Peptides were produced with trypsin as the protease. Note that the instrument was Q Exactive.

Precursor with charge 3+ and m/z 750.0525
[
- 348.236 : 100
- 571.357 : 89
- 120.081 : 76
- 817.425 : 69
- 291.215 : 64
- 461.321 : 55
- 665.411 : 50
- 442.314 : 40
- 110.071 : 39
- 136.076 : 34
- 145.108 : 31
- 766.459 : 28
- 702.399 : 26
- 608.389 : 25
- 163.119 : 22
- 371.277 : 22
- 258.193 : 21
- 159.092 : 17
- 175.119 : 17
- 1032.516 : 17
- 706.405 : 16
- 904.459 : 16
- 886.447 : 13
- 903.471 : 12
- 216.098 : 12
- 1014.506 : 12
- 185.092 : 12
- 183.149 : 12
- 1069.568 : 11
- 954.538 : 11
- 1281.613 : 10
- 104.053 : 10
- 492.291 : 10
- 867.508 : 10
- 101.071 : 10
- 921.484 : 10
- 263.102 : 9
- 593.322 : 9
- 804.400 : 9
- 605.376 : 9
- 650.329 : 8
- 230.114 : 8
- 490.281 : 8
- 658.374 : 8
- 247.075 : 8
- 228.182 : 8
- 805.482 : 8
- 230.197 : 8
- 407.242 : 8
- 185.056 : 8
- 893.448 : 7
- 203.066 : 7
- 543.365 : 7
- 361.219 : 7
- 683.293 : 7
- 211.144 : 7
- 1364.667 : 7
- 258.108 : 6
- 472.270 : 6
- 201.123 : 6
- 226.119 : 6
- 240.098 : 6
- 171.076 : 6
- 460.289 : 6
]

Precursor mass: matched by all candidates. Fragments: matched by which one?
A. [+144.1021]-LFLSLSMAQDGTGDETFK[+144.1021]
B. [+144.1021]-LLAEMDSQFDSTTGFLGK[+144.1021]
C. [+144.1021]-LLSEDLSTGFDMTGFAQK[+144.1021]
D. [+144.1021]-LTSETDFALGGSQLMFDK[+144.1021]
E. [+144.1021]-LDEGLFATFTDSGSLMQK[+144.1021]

B fits best. b and y ion matches: 4 for A, 17 for B, 3 for C, 3 for D and 2 for E.

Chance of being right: 99%
Assignments: 348.236 [y(2)]; 571.357 [b(4)]; 120.081 [Imm-F]; 817.425 [b(6)]; 291.215 [y(1)]; 461.321 [y(3)]; 665.411 [y(5)]; 442.314 [b(3)]; 145.108 [whole tag]; 766.459 [y(6)]; 702.399 [b(5)]; 608.389 [y(4)]; 371.277 [b(2)]; 258.193 [b(1)]; 1032.516 [b(8)]; 904.459 [b(7)]; 886.447 [b(7)-H2O]; 216.098 [int SQ]; 1014.506 [b(8)-H2O]; 1069.568 [y(9)]; 954.538 [y(8)]; 104.053 [Imm-M]; 867.508 [y(7)]; 101.071 [Imm-Q]; 263.102 [int FD]; 247.075 [int MD]; 230.197 [a(1)]; 185.056 [int DS-H2O]; 203.066 [int DS]; 543.365 [a(4)]